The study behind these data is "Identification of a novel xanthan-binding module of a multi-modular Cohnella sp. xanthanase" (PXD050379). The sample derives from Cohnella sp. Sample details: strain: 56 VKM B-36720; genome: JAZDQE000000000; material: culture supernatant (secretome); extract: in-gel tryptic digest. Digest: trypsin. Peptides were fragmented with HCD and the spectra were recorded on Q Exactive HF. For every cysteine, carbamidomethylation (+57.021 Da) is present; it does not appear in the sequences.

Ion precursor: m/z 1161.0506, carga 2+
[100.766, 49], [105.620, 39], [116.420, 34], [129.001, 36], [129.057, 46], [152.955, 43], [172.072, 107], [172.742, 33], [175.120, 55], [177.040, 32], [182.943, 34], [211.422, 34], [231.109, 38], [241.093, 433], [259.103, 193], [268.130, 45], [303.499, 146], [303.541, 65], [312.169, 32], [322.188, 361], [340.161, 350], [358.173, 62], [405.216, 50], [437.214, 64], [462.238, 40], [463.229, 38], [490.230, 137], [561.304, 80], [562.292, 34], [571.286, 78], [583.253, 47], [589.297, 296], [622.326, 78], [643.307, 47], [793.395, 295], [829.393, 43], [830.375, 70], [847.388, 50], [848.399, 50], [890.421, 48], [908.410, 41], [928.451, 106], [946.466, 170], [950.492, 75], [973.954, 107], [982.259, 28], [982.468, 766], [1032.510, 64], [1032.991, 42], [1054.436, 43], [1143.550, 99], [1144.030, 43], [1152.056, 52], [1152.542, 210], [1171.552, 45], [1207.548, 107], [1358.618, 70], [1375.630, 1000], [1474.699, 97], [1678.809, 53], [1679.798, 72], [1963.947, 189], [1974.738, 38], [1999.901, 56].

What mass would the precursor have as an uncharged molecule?
Neutral mass = 2 × (m/z − 1.00728) = 2320.087 Da.

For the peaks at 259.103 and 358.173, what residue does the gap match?
Spacing 99.070 -> valine (V), residue mass 99.068.

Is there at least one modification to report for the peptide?
No, nothing to report.

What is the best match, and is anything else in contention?
NGSVPSTGFVPAGNQDGNGKDFR - 0.99

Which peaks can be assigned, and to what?
172.07: b2, 175.12: y1, 231.11: a3, 241.09: b3-H2O, 259.10: b3, 322.19: y2, 340.16: b4-H2O, 358.17: b4, 405.22: int TGFV, 437.21: y3, 490.23: int PSTGF, 589.30: int PSTGFV, 622.33: y5, 643.31: b7, 793.40: y7, 829.39: b9-H2O, 830.38: b9-NH3, 847.39: b9, 890.42: y17^2, 908.41: y8, 928.45: b10-H2O, 946.47: b10, 973.95: y19-NH3^2, 982.47: y19^2, 1152.06: precursor-H2O^2, 1152.54: precursor-NH3^2, 1171.55: b13, 1207.55: y11, 1358.62: y13-NH3, 1375.63: y13, 1474.70: y14, 1678.81: y16, 1963.95: y19, 1999.90: b21

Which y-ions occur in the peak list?
y1, y2, y3, y5, y7, y8, y11, y13, y14, y16, y17 and y19.